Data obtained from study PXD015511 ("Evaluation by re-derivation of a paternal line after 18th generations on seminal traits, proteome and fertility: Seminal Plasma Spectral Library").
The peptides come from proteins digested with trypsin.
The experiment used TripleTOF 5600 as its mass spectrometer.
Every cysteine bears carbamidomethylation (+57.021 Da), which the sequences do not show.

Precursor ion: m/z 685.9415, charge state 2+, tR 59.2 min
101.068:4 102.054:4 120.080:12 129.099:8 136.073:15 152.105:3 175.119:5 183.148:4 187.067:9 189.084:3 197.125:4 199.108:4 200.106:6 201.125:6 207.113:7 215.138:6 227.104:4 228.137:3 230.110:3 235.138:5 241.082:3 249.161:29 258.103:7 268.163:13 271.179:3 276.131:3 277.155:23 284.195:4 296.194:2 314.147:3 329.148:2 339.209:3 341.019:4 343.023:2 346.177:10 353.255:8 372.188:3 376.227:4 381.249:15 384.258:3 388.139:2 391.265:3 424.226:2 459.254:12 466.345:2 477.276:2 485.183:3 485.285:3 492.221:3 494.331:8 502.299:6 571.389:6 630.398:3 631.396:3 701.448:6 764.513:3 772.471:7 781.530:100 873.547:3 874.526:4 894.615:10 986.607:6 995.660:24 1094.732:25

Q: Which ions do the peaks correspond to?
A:
mz,ion
781.530,y7+
249.161,a2+
1094.732,y10+
995.660,y9+
277.155,b2+
136.073,immonium Y
381.249,internal-IPLG
268.163,internal-PLG
894.615,y8+
494.331,internal-PLGLI
571.389,y5+
215.138,internal-TI
201.125,internal-VT
175.119,y1+
376.227,b3+
284.195,internal-LGL
764.513,y7-NH3+
391.265,y7++
271.179,y2-NH3+
384.258,y3-NH3+
477.276,b4+

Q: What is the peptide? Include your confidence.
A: LYVTIPLGLILR
Chance of being right: 99%